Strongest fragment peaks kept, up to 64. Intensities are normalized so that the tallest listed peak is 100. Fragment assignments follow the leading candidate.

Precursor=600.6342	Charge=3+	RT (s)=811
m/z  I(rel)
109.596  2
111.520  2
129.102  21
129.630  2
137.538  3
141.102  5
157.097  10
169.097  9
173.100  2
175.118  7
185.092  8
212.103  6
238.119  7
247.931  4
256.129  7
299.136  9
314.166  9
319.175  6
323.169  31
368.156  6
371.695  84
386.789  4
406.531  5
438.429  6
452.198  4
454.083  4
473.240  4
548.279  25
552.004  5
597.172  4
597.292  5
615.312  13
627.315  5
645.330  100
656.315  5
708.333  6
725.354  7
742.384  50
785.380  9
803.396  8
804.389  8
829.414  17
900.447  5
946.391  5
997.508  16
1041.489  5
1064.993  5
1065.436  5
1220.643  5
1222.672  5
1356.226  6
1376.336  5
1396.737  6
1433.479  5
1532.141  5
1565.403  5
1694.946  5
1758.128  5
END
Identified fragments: 141.102 internal PA-28, 157.097 internal SP-28, 169.097 internal PA, 175.118 y1, 185.092 internal SP, 212.103 internal PN, 256.129 b5-17^2+, 299.136 internal PNS, 314.166 y7-18^2+, 319.175 y3, 323.169 y7^2+, 371.695 y8^2+, 473.240 y5-18, 548.279 y6, 597.292 b6-18, 615.312 b6, 627.315 y7-18, 645.330 y7, 725.354 y8-17, 742.384 y8, 785.380 b8-18, 803.396 b8, 804.389 b18-18^2+, 829.414 y9, 900.447 b9, 997.508 y11, 1041.489 b11-17
Plausible peptides:
#1 STKPNSSTPASPPGTASGR | confident
Modified residues: none | Molecular formula: C73H122N24O29 | Calculated mass: 1798.8810 Da | Intensity explained: 75% | Cleavages seen: 9 of 18 | Neutral mass: 1798.881 Da

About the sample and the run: The sample: run type: standard. Fragmentation was done with HCD. Sample: chemically synthesised peptides.